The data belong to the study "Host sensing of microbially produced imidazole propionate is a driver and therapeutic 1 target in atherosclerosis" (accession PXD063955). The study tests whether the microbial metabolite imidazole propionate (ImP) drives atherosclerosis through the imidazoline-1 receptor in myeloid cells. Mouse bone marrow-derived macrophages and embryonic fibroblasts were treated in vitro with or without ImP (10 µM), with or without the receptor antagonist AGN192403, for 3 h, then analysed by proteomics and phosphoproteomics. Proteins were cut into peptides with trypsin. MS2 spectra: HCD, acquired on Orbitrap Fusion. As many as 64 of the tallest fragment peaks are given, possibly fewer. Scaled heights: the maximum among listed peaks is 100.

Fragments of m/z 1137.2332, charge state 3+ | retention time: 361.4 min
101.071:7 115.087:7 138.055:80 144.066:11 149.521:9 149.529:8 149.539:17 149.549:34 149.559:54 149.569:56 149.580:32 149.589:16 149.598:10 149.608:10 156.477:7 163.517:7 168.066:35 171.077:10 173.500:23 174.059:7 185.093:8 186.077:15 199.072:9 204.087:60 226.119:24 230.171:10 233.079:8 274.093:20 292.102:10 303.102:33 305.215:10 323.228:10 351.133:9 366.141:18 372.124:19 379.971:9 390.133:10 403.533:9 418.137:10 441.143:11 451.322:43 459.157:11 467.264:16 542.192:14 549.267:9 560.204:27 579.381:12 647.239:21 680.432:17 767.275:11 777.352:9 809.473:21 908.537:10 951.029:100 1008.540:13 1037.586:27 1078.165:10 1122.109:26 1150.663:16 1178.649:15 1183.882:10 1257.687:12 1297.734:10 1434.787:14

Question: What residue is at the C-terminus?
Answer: The residue is lysine (K).

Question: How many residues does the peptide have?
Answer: The peptide has 29 residues.

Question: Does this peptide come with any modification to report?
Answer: Yes, the peptide carries acetylation on the N-terminus and a TMTpro tag on K29.

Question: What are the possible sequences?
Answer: (+42.01)-MESSTSSSGSALGAVDPQLQHFIEVETQK(+304.21)
Assignment confidence: almost certain, 99%

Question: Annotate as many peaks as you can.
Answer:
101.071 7 Q immonium
115.087 7 ?
138.055 80 ?
144.066 11 ?
149.521 9 ?
149.529 8 ?
149.539 17 ?
149.549 34 ?
149.559 54 ?
149.569 56 ?
149.580 32 ?
149.589 16 ?
149.598 10 ?
149.608 10 ?
156.477 7 ?
163.517 7 ?
168.066 35 ?
171.077 10 ?
173.500 23 ?
174.059 7 b1
185.093 8 ?
186.077 15 ?
199.072 9 ?
204.087 60 ?
226.119 24 ?
230.171 10 ?
233.079 8 ?
274.093 20 ?
292.102 10 ?
303.102 33 b2
305.215 10 intact tag
323.228 10 ?
351.133 9 ?
366.141 18 ?
372.124 19 b3-H2O
379.971 9 ?
390.133 10 b3
403.533 9 ?
418.137 10 ?
441.143 11 ?
451.322 43 y1
459.157 11 b4-H2O
467.264 16 internal-PQLQ
542.192 14 ?
549.267 9 ?
560.204 27 b5-H2O
579.381 12 y2
647.239 21 b6-H2O
680.432 17 y3
767.275 11 ?
777.352 9 ?
809.473 21 y4
908.537 10 y5
951.029 100 y13^2
1008.540 13 y14^2
1037.586 27 y6
1078.165 10 ?
1122.109 26 y17^2
1150.663 16 y7
1178.649 15 y18^2
1183.882 10 ?
1257.687 12 y20^2
1297.734 10 y8
1434.787 14 y9

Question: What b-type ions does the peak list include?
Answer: b1, b2 and b3.

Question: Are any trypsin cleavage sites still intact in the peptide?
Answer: None.